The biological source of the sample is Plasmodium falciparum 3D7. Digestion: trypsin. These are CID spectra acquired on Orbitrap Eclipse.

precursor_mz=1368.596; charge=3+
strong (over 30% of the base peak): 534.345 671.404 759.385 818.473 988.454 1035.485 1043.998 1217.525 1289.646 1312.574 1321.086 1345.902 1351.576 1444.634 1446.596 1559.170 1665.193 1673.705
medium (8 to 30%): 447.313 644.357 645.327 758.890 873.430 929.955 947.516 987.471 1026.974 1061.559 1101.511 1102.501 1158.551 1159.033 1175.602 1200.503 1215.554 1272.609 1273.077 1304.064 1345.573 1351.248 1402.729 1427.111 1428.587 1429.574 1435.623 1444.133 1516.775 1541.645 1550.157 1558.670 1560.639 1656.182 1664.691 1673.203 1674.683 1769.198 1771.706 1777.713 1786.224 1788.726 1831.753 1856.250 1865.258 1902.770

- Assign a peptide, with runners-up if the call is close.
  (tmt)-NVSNDNDNDNDNNNNDNNNNNNINNNEFHSAK(tmt), 0.99

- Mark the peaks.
  447.313 = y2 | 534.345 = y3 | 644.357 = b4 | 645.327 = y9++ | 671.404 = y4 | 758.890 = y11++ | 759.385 = b5 | 818.473 = y5 | 873.430 = b6 | 929.955 = y14++ | 947.516 = y6 | 988.454 = b7 | 1035.485 = y16-NH3++ | 1043.998 = y16++ | 1061.559 = y7 | 1101.511 = y17++ | 1102.501 = b8 | 1175.602 = y8 | 1200.503 = b9-NH3 | 1215.554 = y19++ | 1217.525 = b9 | 1272.609 = y9-NH3 | 1289.646 = y9 | 1321.086 = y21-NH3++ | 1402.729 = y10 | 1428.587 = b11-H2O | 1429.574 = b11-NH3 | 1435.623 = y23-NH3++ | 1444.133 = y23++ | 1444.634 = y23++ iso1 | 1446.596 = b11 | 1516.775 = y11 | 1550.157 = y25-NH3++ | 1558.670 = y25++ | 1559.170 = y25++ iso1 | 1560.639 = b12 | 1664.691 = y27-NH3++ | 1665.193 = y27-NH3++ iso1 | 1673.203 = y27++ | 1673.705 = y27++ iso1 | 1674.683 = b13 | 1771.706 = b14-NH3 | 1788.726 = b14 | 1856.250 = b31-NH3++ | 1902.770 = b15